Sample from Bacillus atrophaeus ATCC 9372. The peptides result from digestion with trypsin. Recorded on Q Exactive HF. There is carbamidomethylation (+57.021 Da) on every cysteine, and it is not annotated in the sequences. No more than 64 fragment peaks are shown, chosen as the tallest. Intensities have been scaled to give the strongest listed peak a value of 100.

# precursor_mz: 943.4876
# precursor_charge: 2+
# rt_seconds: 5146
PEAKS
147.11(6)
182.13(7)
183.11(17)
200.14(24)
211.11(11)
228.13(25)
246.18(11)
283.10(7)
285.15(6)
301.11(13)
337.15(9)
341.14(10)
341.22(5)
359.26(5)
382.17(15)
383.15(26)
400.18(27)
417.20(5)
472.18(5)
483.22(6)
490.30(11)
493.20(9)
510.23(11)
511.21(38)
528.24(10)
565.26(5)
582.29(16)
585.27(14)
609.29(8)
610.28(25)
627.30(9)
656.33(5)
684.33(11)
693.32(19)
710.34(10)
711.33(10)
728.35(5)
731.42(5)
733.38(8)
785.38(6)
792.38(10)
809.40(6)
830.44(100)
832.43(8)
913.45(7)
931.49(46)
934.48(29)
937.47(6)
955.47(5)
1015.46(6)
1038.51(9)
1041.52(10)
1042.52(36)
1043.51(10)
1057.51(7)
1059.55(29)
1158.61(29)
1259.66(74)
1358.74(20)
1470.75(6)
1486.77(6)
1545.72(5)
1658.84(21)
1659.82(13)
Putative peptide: QVGDQVTVQTPGGEMLVK, 0.99
Mods: none
Precursor error: -0.5 ppm
Matched intensity: 78%
Cleavages seen: 14 of 17
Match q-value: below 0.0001
Source protein: Transcription elongation factor GreA (greA, A0ABM5LZL2)
Measured neutral mass: 1884.961 Da
Residues the ladder does not order: Q1-V2, G12-E14
Peak annotations:
147.11	y1
200.14	a2
211.11	b2-NH3
228.13	b2
246.18	y2
285.15	b3
301.11	int GDQ
341.14	int PGGE
359.26	y3
382.17	b4-H2O
383.15	b4-NH3
400.18	b4
472.18	int PGGEM
490.30	y4
510.23	b5-H2O
511.21	b5-NH3
528.24	b5
585.27	int PGGEML
609.29	b6-H2O
610.28	b6-NH3
627.30	b6
710.34	b7-H2O
711.33	b7-NH3
728.35	b7
733.38	y7
830.44	y8
931.49	y9
934.48	p-H2O(2+)
937.47	b9-H2O
955.47	b9
1038.51	b10-H2O
1041.52	y10-H2O
1042.52	y10-NH3
1059.55	y10
1158.61	y11
1259.66	y12
1358.74	y13
1486.77	y14
1658.84	y16